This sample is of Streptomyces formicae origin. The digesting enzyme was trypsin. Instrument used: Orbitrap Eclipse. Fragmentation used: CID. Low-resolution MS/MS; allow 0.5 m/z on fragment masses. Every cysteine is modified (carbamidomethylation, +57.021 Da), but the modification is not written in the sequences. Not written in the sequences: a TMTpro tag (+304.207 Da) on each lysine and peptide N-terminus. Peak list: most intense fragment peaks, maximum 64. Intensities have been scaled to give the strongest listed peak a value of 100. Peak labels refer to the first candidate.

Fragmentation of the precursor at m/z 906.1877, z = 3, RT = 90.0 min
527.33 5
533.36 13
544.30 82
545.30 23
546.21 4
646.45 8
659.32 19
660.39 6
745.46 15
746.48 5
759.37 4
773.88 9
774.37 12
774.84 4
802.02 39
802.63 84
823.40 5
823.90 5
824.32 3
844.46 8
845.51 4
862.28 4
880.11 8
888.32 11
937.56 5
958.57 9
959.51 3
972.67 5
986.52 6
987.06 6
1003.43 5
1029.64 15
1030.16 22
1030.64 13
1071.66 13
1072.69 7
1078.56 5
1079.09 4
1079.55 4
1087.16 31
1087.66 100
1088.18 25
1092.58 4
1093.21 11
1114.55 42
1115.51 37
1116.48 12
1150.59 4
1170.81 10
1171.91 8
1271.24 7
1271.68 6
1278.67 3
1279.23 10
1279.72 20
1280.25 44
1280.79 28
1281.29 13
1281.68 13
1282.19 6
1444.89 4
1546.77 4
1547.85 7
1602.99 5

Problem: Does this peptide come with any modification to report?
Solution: No, none to report.

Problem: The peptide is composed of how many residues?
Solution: 20 residues.

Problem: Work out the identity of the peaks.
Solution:
* 533.36 = b2
* 544.30 = y5
* 545.30 = y5 M+1
* 646.45 = b3
* 659.32 = y6
* 660.39 = y6 M+1
* 745.46 = b4
* 746.48 = b4 M+1
* 773.88 = y12++
* 774.37 = y7
* 802.02 = b9++
* 823.40 = y13++
* 844.46 = b5
* 845.51 = b5 M+1
* 880.11 = y14++
* 958.57 = b6
* 959.51 = b6 M+1
* 986.52 = y16++
* 1029.64 = b14++
* 1071.66 = b7
* 1072.69 = b7 M+1
* 1087.16 = b15++
* 1092.58 = y18++
* 1114.55 = y11
* 1115.51 = y11 M+1
* 1170.81 = b8
* 1171.91 = b8 M+1
* 1271.68 = b19++
* 1546.77 = y12
* 1602.99 = b9

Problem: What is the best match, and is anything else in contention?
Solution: LDLVVNIVKPSGVDDPNSAR (99%)

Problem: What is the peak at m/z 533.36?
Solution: m/z 533.36 represents b2, namely the first 2 residues (LD), charge 1+.

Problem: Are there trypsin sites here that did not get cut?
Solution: No.

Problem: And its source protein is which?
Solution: VCBS repeat-containing protein (KY5_8032c, A0A291QMH7), residues 123 to 142.

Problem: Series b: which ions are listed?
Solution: b2, b3, b4, b5, b6, b7, b8, b9, b14, b15 and b19.